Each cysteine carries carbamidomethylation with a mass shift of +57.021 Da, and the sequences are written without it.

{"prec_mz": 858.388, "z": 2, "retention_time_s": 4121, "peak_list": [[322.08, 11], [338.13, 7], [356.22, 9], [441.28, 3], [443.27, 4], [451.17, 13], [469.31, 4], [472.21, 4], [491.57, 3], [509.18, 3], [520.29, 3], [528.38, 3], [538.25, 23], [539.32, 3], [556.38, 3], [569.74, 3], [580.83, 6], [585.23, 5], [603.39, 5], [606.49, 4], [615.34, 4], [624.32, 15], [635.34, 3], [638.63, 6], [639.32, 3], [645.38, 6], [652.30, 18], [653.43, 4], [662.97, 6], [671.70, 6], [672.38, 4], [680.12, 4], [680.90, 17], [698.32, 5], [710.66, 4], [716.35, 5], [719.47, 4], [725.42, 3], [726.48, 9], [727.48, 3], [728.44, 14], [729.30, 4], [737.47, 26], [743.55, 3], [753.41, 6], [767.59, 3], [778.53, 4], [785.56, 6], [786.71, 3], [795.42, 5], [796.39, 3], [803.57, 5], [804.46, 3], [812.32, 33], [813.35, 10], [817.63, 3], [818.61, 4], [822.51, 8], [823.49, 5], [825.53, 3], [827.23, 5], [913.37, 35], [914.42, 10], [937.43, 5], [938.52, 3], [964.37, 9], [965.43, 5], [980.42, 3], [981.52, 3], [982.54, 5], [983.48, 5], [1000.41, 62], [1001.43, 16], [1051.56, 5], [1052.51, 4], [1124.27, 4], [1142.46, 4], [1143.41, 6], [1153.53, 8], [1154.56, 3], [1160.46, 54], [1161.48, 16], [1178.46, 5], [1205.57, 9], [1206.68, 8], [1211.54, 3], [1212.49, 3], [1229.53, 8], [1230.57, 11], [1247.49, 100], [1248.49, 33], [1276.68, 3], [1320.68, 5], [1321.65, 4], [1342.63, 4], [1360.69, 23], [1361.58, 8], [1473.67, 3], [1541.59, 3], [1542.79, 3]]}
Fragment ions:
322.08 y(2)
451.17 y(3)
538.25 y(4)
652.30 y(5)
812.32 y(6)
913.37 y(7)
1000.41 y(8)
1160.46 y(9)
1247.49 y(10)
624.32 y(10)^2
1360.69 y(11)
680.90 y(11)^2
1473.67 y(12)
737.47 y(12)^2
356.22 b(3)
469.31 b(4)
556.38 b(5)
716.35 b(6)
1178.46 b(10)
1541.59 b(13)
520.29 y(4)-18
635.34 y(5)-17
983.48 y(8)-17
1142.46 y(9)-18
1143.41 y(9)-17
1229.53 y(10)-18
1342.63 y(11)-18
728.44 y(12)-18^2
338.13 b(3)-18
698.32 b(6)-18
441.28 a(4)
528.38 a(5)
653.43 y(5) M+1
813.35 y(6) M+1
914.42 y(7) M+1
1001.43 y(8) M+1
1248.49 y(10) M+1
1361.58 y(11) M+1
1542.79 b(13) M+1
Top hit: ELLLSCSTCNSEFR
Estimated probability: 0.99
PTMs: only the fixed ones | Elemental formula: C70H114N20O26S2 | Calculated mass: 1714.7655 Da | Intensity explained: 67% | From protein: 50S ribosomal protein L31 (rpmE, Q600K0) | Position in protein: 11-24 | Observed mass: 1714.761 Da | Stretches of unproven order: E1-L2

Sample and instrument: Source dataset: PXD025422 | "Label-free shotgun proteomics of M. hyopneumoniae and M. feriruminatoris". Species in the dataset: Mesomycoplasma hyopneumoniae 232 and Mycoplasma feriruminatoris. Conditions of this sample: strain: 232; material: cells; medium: Hayflick medium without glucose with 0.5% sodium pyruvate; time: 48 h growth. Proteins were proteolysed with trypsin. Tandem mass spectra were obtained on LTQ Orbitrap Velos by means of CID fragmentation. Fragment masses are of low resolution, good to about 0.5 m/z.